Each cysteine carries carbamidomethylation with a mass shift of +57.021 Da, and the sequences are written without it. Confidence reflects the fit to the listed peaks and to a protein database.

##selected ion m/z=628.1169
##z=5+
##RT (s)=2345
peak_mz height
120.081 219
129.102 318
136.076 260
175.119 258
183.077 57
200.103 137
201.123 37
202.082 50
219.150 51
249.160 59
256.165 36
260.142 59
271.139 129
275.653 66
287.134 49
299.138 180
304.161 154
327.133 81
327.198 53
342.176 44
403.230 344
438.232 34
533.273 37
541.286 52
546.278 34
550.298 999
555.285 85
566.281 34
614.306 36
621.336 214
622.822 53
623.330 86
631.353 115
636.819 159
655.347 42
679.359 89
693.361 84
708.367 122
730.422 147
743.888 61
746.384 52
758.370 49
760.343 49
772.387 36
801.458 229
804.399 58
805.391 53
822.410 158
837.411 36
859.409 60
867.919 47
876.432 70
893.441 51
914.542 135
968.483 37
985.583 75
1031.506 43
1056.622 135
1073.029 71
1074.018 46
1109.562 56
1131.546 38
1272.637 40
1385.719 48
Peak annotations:
175.119  y1 +R
304.161  y2 +E
403.230  y3 +V
550.298  y4 +F
275.653  y4++
621.336  y5 +A
708.367  y6 +S
822.410  y7 +N
893.441  y8 +A
876.432  y16++
260.142  b2 +MK
746.384  b6
1109.562  b9 +SIY
555.285  b9++
1272.637  b10 +Y
636.819  b10++
1385.719  b11 +I
693.361  b11++
743.888  b12++ +T
772.387  b13++ +G
1073.029  b18++
287.134  y2-NH3
533.273  y4-NH3
804.399  y7-H2O
805.391  y7-NH3
867.919  y16-NH3++
546.278  b9-H2O++
201.123  SI internal
202.082  NS internal
299.138  YY-CO internal
327.133  YY internal
120.081  imm F
136.076  imm Y
Leading candidate: MKETQKSIYYITGESKEQVANSAFVER, probability 98%
Molecular formula: C137H218N36O46S | Monoisotopic mass: 3135.5547 Da | Error: -2.1 ppm | Protein: Heat shock protein HSP 90-beta (HSP90AB1, P08238) | Location: 476-502 | Organism: Homo sapiens | Precursor neutral mass: 3135.548 Da | Order taken from the database: M1-K2, E3-K6, S7-Y9, E14-Q18

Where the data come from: The material is from Homo sapiens. Cleavage enzyme: trypsin. Spectra were acquired by HCD fragmentation.